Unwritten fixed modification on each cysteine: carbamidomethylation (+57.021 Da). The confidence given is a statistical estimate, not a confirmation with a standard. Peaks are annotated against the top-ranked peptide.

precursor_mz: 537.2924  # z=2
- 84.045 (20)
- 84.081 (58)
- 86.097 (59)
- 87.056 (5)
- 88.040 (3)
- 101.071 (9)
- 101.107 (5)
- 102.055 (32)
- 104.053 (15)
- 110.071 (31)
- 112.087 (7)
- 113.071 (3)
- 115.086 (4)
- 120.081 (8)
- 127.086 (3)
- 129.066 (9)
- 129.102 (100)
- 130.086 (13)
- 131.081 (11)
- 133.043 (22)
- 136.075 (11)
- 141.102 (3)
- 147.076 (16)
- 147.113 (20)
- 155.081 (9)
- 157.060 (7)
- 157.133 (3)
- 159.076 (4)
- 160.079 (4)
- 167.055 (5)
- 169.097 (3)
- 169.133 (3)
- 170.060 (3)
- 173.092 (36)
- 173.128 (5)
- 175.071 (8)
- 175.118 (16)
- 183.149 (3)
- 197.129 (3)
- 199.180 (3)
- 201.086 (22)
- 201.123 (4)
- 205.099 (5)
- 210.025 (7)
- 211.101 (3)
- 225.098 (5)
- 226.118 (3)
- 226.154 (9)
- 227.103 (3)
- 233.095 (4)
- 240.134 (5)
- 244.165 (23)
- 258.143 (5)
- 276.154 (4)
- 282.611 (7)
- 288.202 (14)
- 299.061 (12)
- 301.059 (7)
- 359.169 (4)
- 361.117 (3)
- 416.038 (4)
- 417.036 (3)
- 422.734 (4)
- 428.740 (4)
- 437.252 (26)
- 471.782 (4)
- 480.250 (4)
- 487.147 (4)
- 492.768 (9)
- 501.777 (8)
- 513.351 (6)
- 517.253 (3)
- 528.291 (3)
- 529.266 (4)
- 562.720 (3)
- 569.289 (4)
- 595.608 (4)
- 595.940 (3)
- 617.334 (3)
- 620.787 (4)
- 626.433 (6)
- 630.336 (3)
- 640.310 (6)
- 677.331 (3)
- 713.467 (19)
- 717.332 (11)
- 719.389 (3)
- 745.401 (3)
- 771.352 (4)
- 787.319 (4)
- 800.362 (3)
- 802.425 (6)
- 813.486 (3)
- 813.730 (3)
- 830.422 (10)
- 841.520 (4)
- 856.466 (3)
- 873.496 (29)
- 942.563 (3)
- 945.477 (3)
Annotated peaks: E-H2O immonium (84.045); K-NH3 immonium (84.081); L/I immonium (86.097); K immonium (101.107); E immonium (102.055); R-NH3 immonium (112.087); y1-H2O (129.102); y1-NH3 (130.086); C(cam) immonium (133.043); y1 (147.113); a2 (173.092); b2 (201.086); y2-H2O (226.154); y2 (244.165); b6++ (359.169); b3 (361.117); y7-NH3++ (428.740); y7++ (437.252); y8-H2O++ (492.768); y8++ (501.777); y4 (513.351); internal CSIR (517.253); p-H2O++ (528.291); y5 (626.433); y6 (713.467); b6 (717.332); a7 (802.425); b7 (830.422); y7-NH3 (856.466); y7 (873.496)
Peptide call: AECSIRLPK
Match probability: 0.99
Other candidates: none
Mods: only the fixed ones
Chemical formula: C45H80N14O14S
Monoisotopic mass: 1072.5699 Da
Backbone bonds with an ion: 8 of 8
Source protein: Metastasis-associated protein MTA2 (Mta2, Q9R190)
Protein positions: 493-501
Taxon: Mus musculus
Precursor neutral mass: 1072.570 Da
Order taken from the database: none

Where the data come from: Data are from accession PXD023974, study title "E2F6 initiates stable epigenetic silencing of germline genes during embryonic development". Biological source: Mus musculus. Conditions of this sample: strain: E14TG2a embryonic stem cells; material: nuclear extract; genotype: 3xHA-E2F6 expressing; treatment: anti-HA immunoprecipitation. Acquisition was done on Q Exactive Plus.